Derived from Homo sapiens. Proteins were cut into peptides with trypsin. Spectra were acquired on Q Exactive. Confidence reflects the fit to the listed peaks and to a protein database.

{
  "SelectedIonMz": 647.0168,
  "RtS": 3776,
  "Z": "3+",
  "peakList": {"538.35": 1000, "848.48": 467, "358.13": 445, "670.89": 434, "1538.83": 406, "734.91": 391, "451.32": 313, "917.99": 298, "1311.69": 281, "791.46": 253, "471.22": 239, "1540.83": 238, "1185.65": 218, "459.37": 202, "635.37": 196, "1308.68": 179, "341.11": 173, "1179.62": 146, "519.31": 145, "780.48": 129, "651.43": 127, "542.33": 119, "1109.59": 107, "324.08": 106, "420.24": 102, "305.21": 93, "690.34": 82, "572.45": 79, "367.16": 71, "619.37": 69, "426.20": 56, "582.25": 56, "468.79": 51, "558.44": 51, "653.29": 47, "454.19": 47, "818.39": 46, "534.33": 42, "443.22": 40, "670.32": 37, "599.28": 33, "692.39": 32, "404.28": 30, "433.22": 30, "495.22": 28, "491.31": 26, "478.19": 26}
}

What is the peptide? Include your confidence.
NENLQAWFREISK(tmtpro) [near certain]

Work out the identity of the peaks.
538.35 y2, 848.48 y11^2, 358.13 b3, 670.89 y8^2, 734.91 y9^2, 451.32 y1, 791.46 y10^2, 471.22 b4, 635.37 y7^2, 341.11 b3-17, 780.48 y4, 651.43 y3, 542.33 y6^2, 305.21 whole tag, 582.25 b5-17, 468.79 y5^2, 653.29 b6-17, 454.19 b4-17, 443.22 a4, 670.32 b6, 599.28 b5, 433.22 internal-FRE

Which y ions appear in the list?
y1, y2, y3, y4, y5, y6, y7, y8, y9, y10 and y11.

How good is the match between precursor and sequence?
The deviation from the calculated m/z of 647.0167 is +0.1 ppm.